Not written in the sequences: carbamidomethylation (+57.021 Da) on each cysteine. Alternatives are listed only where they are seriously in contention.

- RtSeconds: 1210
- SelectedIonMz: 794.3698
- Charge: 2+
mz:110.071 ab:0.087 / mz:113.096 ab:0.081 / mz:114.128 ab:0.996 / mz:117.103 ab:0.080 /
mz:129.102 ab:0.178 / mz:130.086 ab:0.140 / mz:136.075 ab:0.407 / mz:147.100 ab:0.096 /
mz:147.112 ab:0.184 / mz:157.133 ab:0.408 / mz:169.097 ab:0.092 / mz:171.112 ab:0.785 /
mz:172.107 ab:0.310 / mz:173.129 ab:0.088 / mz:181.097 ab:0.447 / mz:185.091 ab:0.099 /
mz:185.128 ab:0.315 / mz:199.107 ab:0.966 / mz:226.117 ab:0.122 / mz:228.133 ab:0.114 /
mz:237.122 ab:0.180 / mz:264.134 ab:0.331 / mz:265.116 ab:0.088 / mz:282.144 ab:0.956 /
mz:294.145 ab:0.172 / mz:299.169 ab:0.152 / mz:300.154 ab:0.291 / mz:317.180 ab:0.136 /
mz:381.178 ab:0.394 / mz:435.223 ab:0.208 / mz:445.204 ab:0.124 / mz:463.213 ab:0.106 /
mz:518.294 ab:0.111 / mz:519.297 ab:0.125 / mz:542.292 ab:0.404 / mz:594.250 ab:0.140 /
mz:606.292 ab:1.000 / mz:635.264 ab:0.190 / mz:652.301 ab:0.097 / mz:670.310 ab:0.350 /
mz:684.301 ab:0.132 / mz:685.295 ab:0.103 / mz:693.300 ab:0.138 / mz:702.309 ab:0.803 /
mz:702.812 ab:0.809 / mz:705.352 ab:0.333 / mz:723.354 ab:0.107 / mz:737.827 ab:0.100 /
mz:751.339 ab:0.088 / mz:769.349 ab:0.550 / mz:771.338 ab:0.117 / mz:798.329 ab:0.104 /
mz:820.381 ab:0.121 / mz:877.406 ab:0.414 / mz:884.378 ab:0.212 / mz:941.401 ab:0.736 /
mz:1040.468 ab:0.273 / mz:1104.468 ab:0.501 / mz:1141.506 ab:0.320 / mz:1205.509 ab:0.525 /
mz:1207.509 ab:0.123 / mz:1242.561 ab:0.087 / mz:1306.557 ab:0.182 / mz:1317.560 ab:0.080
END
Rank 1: LAPTTYGDYPQSM[Oxidation]K, 99%
Modifications: oxidation on M13 | Calculated monoisotopic mass: 1586.7287 Da | Error: -2.3 ppm | Cleavage: one end was not made by the enzyme | Residues the ladder does not order: P10-Q11
Peaks accounted for: {"606.292": "y5", "282.144": "internal PTT-H2O", "702.812": "y12++ isotope", "702.309": "y12++", "941.401": "y8", "769.349": "y6", "1205.509": "y10", "1104.468": "y9", "877.406": "y8-CH4SO", "157.133": "a2", "136.075": "imm. Y", "542.292": "y5-CH4SO", "381.178": "y3", "670.310": "y12-CH4SO++", "705.352": "y6-CH4SO", "1141.506": "y10-CH4SO", "185.128": "b2", "300.154": "internal PTT", "1040.468": "y9-CH4SO", "884.378": "y7", "635.264": "internal PTTYGD", "147.112": "y1", "1306.557": "y11", "129.102": "y1-H2O", "294.145": "y2", "130.086": "y1-NH3", "594.250": "y10-H2O++", "693.300": "y12-H2O++", "317.180": "y3-CH4SO", "820.381": "y7-CH4SO", "737.827": "y13++", "751.339": "y6-H2O", "1242.561": "y11-CH4SO"}

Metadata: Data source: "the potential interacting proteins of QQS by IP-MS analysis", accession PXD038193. The sample analysed here came from Arabidopsis thaliana. Anthers at flower stages 12-15 were collected; proteins were immunoprecipitated via the FLAG or GFP tag and analysed by LC-MS/MS on an LTQ instrument. Experimental condition: material: anthers; time: flower stage 12-15; genotype: wild type; extract: anti-GFP immunoprecipitation. Peptides were generated by digestion with trypsin. Measured on LTQ (HCD).